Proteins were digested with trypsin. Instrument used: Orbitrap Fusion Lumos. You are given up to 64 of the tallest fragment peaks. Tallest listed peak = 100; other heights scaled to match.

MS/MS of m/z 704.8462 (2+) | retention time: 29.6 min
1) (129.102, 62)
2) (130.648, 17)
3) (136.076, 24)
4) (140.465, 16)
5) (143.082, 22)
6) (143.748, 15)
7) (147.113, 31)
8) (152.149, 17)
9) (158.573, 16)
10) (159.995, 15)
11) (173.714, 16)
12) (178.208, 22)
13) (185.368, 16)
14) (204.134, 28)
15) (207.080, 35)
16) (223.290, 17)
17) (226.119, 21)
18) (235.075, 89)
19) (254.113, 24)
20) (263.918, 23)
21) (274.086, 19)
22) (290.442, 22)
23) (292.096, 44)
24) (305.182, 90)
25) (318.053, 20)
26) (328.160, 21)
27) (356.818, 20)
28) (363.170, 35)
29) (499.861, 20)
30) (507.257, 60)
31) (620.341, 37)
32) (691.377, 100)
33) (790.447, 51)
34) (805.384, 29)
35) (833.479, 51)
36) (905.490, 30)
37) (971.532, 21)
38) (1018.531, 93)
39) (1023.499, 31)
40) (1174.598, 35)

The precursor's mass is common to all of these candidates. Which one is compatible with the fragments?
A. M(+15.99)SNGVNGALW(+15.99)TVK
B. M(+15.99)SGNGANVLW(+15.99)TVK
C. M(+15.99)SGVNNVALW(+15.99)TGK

M(+15.99)SGVNNVALW(+15.99)TGK, candidate C. b and y ions matched to peaks: 3 for A, 3 for B and 10 for C.

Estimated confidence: fairly confident, 90%
Interpreted peaks:
691.38,y6
1018.53,y9
305.18,y3
235.08,b2
129.10,y1-H2O
507.26,y4
790.45,y7
292.10,b3
620.34,y5
207.08,a2
147.11,y1
204.13,y2
328.16,int VNN
274.09,b3-H2O